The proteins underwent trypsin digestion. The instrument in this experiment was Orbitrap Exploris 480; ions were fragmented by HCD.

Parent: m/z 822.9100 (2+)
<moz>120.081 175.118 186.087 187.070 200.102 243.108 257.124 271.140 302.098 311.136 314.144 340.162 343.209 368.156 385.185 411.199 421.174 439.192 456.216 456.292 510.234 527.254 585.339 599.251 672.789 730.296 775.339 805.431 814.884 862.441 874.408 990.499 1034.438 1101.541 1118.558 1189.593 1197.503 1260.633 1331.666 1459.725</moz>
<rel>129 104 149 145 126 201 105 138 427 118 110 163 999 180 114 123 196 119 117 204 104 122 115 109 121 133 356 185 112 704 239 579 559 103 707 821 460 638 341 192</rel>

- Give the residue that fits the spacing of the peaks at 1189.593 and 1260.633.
  Between the peaks lies a gap of 71.040, matching alanine (A), for which the residue mass is 71.037.

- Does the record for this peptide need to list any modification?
  None.

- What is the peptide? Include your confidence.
  GQGAAAAQQGGYEIPAR, very high

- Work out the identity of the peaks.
  175.12: y1, 186.09: b2, 200.10: int. AQ, 243.11: b3, 257.12: int. QQ, 271.14: int. AAQ, 314.14: b4, 343.21: y3, 368.16: b5-NH3, 385.19: b5, 439.19: b6-NH3, 456.22: b6, 456.29: y4, 510.23: b7-NH3, 527.25: b7, 585.34: y5, 862.44: y8, 990.50: y9, 1118.56: y10, 1189.59: y11, 1260.63: y12, 1331.67: y13, 1459.73: y15
Probably mixed in: GEDFYC(cam)VTC(cam)HETK (2+), giving 187.07: b2, 302.10: b3, 775.34: y6, 874.41: y7, 1034.44: y8, 1197.50: y9